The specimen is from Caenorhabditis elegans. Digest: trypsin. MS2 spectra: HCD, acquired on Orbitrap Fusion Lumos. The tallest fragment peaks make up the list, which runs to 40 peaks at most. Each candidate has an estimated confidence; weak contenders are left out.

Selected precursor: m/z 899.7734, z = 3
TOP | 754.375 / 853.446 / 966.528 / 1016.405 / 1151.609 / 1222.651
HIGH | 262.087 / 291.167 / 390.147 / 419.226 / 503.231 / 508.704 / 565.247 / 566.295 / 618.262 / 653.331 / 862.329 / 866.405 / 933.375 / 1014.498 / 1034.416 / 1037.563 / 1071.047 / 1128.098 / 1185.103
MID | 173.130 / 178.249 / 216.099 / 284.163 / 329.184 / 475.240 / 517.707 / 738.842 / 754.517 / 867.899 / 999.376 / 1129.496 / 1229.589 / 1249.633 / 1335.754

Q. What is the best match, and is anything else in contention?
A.
1. M[Oxidation]NQIDEDATLSQLANALVTSFGASGK (99%)

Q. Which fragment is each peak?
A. 291.167 -> y3, 419.226 -> y5, 566.295 -> y6, 653.331 -> y7, 754.375 -> y8, 853.446 -> y9, 966.528 -> y10, 1037.563 -> y11, 1151.609 -> y12, 1222.651 -> y13, 262.087 -> b2, 390.147 -> b3, 503.231 -> b4, 618.262 -> b5, 862.329 -> b7, 933.375 -> b8, 1034.416 -> b9, 1016.405 -> b9-H2O, 1129.496 -> b10-H2O, 216.099 -> internal SQ, 329.184 -> internal LSQ

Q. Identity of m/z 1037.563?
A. It is y11 at m/z 1037.563: the last 11 residues (ALVTSFGASGK), charge 1+.

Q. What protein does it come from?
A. Coatomer subunit epsilon (cope-1, O62246), residues 158 to 183.

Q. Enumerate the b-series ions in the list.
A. b2, b3, b4, b5, b7, b8 and b9.